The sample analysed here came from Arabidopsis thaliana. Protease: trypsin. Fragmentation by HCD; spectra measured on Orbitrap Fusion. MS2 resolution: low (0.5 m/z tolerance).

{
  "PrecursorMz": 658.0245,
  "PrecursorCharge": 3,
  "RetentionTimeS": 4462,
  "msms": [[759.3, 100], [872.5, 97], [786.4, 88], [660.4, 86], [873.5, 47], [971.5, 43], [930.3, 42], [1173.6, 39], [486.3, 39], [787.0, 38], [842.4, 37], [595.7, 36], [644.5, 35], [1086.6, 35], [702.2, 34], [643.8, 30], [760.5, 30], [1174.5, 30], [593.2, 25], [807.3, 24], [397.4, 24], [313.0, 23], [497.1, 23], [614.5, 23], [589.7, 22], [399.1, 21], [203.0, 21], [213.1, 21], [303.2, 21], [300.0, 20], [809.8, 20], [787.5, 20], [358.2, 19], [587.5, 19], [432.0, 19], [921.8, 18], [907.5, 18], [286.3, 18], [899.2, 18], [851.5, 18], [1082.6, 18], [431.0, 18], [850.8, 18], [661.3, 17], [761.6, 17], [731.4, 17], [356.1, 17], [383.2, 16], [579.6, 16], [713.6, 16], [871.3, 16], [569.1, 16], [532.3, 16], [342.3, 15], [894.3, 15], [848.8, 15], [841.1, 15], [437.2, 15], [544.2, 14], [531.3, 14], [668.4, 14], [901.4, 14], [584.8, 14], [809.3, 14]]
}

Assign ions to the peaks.
303.2 is y2, 383.2 is b4-H2O, 486.3 is y8^2+, 531.3 is y4, 587.5 is y10^2+, 643.8 is y11^2+, 660.4 is y5, 661.3 is y5 isotope, 759.3 is y6, 760.5 is y6 isotope, 786.4 is y14^2+, 850.8 is y15^2+, 872.5 is y7, 873.5 is y7 isotope, 901.4 is y16^2+, 930.3 is y17^2+, 971.5 is y8, 1082.6 is b11-H2O, 1086.6 is y9, 1173.6 is y10, 1174.5 is y10 isotope

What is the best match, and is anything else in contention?
LGTEGLDLSDVLVEVEKR
Probability correct: 99%

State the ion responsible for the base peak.
The ion observed at m/z 759.3 is y6. It represents the last 6 residues (VEVEKR), charge 1+.